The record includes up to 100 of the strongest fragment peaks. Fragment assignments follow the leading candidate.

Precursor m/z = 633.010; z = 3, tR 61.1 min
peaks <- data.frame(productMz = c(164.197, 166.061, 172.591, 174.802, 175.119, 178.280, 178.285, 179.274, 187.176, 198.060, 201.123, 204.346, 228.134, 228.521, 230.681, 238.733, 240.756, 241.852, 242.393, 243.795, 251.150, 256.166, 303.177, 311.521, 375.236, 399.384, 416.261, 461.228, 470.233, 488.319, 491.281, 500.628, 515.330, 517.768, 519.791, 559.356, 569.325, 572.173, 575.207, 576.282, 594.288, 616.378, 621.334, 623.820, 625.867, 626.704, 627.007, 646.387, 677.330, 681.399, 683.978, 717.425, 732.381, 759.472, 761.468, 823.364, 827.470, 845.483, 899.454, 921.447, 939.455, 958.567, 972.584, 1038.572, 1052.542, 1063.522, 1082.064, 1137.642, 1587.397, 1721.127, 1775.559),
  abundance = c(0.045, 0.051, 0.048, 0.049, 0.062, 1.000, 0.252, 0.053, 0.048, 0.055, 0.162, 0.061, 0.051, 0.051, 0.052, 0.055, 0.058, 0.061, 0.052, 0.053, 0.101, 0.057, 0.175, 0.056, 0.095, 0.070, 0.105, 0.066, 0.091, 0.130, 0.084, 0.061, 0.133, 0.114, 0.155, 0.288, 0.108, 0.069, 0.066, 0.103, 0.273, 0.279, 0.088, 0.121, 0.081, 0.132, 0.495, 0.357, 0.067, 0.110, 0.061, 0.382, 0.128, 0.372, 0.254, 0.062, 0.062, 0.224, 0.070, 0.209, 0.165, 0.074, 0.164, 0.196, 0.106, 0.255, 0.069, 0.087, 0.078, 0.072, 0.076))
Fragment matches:
y1	175.12
y3	303.18
y4	416.26
y5	515.33
y6	616.38
y7	717.43
y8	845.48
y9	958.57
b2	251.15
b5	594.29
b8	939.46
b8(2+)	470.23
b9	1052.54
y8-H2O	827.47
b5-H2O	576.28
b8-H2O	921.45
b8-H2O(2+)	461.23
b9-H2O(2+)	517.77
b13-H2O(2+)	732.38
p-H2O(3+)	627.01
Candidate: IHDEVPFTLQTTVLGAR
Assignment confidence: 0.99
PTMs: none; Formula: C85H137N23O26; Monoisotopic mass: 1896.0105 Da; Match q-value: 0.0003; Neutral mass: 1896.008 Da

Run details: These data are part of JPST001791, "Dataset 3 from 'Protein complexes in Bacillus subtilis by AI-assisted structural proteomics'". Source organism: Bacillus subtilis subsp. subtilis str. 168. Conditions of this sample: strain: 168; material: cells, soluble proteome; treatment: in-cell crosslinking with DSSO; extract: crosslinked peptides enriched by cation exchange and size exclusion chromatography. Proteins were subjected to digestion with trypsin. The measurements were made on Orbitrap Fusion Lumos.